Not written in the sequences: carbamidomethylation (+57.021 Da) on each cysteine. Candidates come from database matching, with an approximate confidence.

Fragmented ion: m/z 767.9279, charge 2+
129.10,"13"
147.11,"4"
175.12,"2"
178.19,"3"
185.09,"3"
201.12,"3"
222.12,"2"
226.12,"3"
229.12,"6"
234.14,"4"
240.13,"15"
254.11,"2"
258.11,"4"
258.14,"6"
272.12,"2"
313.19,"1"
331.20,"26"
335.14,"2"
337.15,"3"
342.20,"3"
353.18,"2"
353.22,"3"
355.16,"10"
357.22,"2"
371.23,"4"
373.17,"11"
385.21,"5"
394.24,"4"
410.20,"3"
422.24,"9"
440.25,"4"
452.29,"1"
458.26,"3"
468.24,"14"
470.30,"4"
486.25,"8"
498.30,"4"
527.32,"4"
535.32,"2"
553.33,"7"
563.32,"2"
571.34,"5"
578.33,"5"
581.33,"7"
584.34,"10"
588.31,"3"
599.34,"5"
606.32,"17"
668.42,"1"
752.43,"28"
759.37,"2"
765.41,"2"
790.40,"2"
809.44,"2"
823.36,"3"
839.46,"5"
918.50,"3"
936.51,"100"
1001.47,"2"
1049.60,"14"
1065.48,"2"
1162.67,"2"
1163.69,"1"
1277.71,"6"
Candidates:
  EKDLLPSPAGPVPSK | confident
Elemental formula: C69H115N17O22; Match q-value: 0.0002; Neutral mass: 1533.841 Da
Ion assignments:
129.10: y1-H2O+
147.11: y1+
185.09: internal PS
201.12: internal DL-CO
226.12: internal PAG
229.12: internal DL
234.14: y2+
240.13: b2-H2O+
258.14: b2+
313.19: y3-H2O+
331.20: y3+
342.20: internal DLL
355.16: b3-H2O+
373.17: b3+
410.20: internal PSPAG
422.24: internal PAGPV
458.26: a4+
468.24: b4-H2O+
470.30: internal KDLL
486.25: b4+
527.32: y5+
571.34: a5+
581.33: b5-H2O+
584.34: y6+
599.34: b5+
752.43: y8+
765.41: b7-H2O+
839.46: y9+
918.50: y10-H2O+
936.51: y10+
1049.60: y11+
1162.67: y12+
1277.71: y13+

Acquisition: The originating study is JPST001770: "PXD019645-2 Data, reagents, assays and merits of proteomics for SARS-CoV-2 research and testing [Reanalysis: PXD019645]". The peptides result from digestion with trypsin. The mass spectrometer used for acquisition was Orbitrap Fusion Lumos.